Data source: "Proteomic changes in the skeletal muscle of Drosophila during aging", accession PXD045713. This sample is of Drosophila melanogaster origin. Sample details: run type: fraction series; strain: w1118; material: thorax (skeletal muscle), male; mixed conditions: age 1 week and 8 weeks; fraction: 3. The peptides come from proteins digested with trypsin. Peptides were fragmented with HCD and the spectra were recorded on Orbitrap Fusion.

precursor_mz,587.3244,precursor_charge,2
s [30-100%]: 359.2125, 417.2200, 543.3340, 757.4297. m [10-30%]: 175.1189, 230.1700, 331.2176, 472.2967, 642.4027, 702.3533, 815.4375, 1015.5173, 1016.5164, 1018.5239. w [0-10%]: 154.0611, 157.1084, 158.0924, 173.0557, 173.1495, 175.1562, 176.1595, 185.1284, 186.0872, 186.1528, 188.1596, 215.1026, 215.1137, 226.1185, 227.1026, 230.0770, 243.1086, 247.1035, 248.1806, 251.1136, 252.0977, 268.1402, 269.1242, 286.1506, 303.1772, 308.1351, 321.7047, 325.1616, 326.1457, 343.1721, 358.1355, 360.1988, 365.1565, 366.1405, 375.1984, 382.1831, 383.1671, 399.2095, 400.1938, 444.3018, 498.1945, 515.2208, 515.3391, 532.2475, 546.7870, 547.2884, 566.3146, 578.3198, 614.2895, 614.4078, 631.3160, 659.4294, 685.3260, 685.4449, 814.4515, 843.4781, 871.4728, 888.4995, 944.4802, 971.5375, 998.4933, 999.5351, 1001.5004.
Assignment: [+229.1629]-ELAVDGGQR
Confidence: confident, 99%
PTMs: a TMT 6/10/11-plex tag on the N-terminus
Chemical formula: C46[13C]4H85N14[15N]O17
Monoisotopic mass: 1172.6352 Da
Mass error: -0.8 ppm
Matched intensity: 77%
Neutral mass: 1172.634 Da
Annotated peaks: y1-H2O 157.1084, y1-NH3 158.0924, int DG 173.0557, y1 175.1189, int LA 185.1284, int GQ 186.0872, int VD 215.1026, int DGG 230.0770, tag ion 230.1700, int GGQ 243.1086, y2-NH3 286.1506, y2 303.1772, a1 331.2176, y3-NH3 343.1721, int DGGQ 358.1355, b1 359.2125, y3 360.1988, y4-H2O 399.2095, y4-NH3 400.1938, y4 417.2200, a2 444.3018, b2 472.2967, y5-NH3 515.2208, a3 515.3391, y5 532.2475, b3 543.3340, precursor-H2O²⁺ 578.3198, y6-NH3 614.2895, a4 614.4078, y6 631.3160, b4 642.4027, y7-NH3 685.3260, y7 702.3533, b5 757.4297, b6 814.4515, y8 815.4375, a7 843.4781, b7 871.4728, a8 971.5375, b8 999.5351